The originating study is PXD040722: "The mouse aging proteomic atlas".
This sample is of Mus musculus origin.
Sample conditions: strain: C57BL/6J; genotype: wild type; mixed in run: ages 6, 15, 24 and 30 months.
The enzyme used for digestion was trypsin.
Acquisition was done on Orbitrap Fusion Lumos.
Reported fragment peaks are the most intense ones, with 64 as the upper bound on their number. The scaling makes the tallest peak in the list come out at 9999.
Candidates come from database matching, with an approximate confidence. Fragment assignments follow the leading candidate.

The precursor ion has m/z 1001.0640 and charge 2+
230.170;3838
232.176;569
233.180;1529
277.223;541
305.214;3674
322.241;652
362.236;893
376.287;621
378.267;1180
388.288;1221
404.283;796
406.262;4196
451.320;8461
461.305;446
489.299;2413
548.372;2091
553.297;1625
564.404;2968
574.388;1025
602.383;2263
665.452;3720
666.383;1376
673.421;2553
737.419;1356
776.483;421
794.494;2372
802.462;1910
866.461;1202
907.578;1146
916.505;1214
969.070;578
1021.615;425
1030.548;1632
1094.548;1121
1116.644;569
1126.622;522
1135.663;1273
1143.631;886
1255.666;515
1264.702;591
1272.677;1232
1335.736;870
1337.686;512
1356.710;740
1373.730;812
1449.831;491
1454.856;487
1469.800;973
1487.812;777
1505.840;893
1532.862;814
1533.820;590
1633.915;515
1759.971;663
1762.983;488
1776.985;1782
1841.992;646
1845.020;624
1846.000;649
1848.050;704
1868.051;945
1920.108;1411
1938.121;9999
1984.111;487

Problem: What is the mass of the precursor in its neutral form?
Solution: The m/z less the proton mass (1.00728), all multiplied by 2, is 2000.113 Da.

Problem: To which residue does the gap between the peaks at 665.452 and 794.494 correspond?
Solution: Spacing 129.042 -> glutamate (E), residue mass 129.043.

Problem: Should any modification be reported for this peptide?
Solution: Yes. Modification list: a TMTpro tag on the N-terminus, oxidation on M2 and a TMTpro tag on K12.

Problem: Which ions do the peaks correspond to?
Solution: 451.320 is y1+; 406.262 is b1+; 665.452 is y3+; 305.214 is whole tag; 564.404 is y2+; 673.421 is b4-CH4SO+; 489.299 is b2-CH4SO+; 794.494 is y4+; 602.383 is b3-CH4SO+; 802.462 is b5-CH4SO+; 1030.548 is b7-CH4SO+; 553.297 is b2+; 666.383 is b3+; 737.419 is b4+; 1135.663 is y7+; 1272.677 is b9-CH4SO+; 916.505 is b6-CH4SO+; 866.461 is b5+; 378.267 is a1+; 907.578 is y5+; 1094.548 is b7+; 1143.631 is b8-CH4SO+; 1335.736 is y9+; 1373.730 is b10-CH4SO+; 1264.702 is y8+; 969.070 is p-CH4SO++; 1021.615 is y6+; 776.483 is y4-H2O+

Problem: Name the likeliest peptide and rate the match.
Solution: (tmtpro)-TM(ox)LAENNLETLK(tmtpro) 0.99

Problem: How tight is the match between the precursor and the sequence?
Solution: Error in ppm: +1.3 (calculated m/z 1001.0627).